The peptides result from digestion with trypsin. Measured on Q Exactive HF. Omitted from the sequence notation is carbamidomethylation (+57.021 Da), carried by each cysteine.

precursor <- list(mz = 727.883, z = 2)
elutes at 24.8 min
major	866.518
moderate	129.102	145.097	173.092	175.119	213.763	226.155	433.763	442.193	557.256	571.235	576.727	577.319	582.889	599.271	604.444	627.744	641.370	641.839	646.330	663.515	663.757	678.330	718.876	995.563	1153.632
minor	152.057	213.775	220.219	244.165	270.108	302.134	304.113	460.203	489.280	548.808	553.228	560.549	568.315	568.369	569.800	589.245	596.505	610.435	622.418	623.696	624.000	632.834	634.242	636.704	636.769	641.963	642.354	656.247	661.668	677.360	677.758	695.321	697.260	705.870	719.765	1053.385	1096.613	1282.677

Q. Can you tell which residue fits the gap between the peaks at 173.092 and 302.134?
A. A gap of 129.042 fits glutamate (E), residue mass 129.043.

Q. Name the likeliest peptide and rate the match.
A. TAEGTEPKPQGAIR 0.99

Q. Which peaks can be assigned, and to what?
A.
145.097	a2
173.092	b2
175.119	y1
226.155	internal-PK
302.134	b3
433.763	y8^2+
442.193	b5-H2O
460.203	b5
489.280	y9-H2O^2+
548.808	y10^2+
568.315	y11-H2O^2+
571.235	b6-H2O
577.319	y11^2+
589.245	b6
632.834	y12-H2O^2+
641.370	y6
641.839	y12^2+
677.360	y13^2+
718.876	precursor-H2O^2+
866.518	y8
995.563	y9
1096.613	y10
1153.632	y11
1282.677	y12

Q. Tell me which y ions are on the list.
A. y1, y6, y8, y9, y10, y11, y12 and y13.

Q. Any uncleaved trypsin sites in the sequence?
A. Zero.

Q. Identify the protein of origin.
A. Ankyrin-2 (Ank2, Q8C8R3), residues 2350 to 2363.